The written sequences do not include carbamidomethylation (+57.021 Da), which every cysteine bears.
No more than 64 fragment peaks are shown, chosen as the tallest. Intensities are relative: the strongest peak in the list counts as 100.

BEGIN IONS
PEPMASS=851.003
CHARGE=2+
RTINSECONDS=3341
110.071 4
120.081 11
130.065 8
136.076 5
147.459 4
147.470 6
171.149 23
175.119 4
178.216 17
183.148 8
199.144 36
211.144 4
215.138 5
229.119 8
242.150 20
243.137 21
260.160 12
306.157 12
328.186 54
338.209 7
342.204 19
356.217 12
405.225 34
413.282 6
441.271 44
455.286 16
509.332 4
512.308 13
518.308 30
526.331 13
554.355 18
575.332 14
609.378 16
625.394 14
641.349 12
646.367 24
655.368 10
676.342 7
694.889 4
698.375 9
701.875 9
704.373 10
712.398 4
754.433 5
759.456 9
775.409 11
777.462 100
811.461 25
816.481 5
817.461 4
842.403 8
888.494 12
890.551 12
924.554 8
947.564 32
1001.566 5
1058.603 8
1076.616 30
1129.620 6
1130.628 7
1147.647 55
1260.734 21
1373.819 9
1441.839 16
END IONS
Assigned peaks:
110.071: immonium H
171.149: a2
183.148: IP-CO internal
199.144: b2
211.144: IP internal
229.119: VE internal
242.150: y2-H2O
243.137: y2-NH3
260.160: y2
306.157: PAH internal
328.186: b3
342.204: VEL internal
356.217: y3-NH3
405.225: PAHV internal
413.282: a4
441.271: b4
455.286: y4-NH3
518.308: PAHVI internal
554.355: b5
609.378: y5
625.394: b6
646.367: PAHVIQ internal
754.433: b7
777.462: y7
811.461: b8
890.551: y8
924.554: b9
947.564: y9
1058.603: y10-H2O
1076.616: y10
1129.620: y11-H2O
1130.628: y11-NH3
1147.647: y11
1260.734: y12
1373.819: y13
1441.839: b14
Likeliest peptide: VVELLAEGIPAHVIQL
Posterior probability: 0.99
Modified residues: none | Elemental formula: C79H133N19O22 | Monoisotopic mass: 1699.9873 Da | Explained intensity: 77% | Bond coverage: 10 of 15 | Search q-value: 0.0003 | Precursor neutral mass: 1699.991 Da | Peptide ends: one end was not made by the enzyme

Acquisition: Sample details: run type: standard; material: synthetic tryptic peptide pool. Run on Orbitrap Fusion ETD, fragmented with HCD. Source: synthetic peptides.